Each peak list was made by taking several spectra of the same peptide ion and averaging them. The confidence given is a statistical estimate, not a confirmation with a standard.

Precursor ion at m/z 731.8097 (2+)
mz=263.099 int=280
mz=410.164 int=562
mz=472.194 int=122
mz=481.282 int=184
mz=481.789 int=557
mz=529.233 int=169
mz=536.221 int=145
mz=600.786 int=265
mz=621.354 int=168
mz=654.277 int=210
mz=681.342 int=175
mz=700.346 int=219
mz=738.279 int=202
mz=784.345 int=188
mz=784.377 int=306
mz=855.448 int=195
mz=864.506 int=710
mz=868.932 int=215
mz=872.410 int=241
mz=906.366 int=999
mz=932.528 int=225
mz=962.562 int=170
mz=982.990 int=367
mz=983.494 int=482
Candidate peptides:
- FDFFPASDSNSTQ | high
Mods: none
Monoisotopic mass: 1461.6048 Da
Share of listed intensity explained: 33%
Residues whose order the peaks leave open: F1-D2, S7-D8, S9-Q13
Explained peaks: {"536.221": "y5+", "738.279": "y7+", "906.366": "y9+", "263.099": "b2+", "410.164": "b3+", "654.277": "b5+"}

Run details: Source species: Zea mays. Ions fragmented via CID.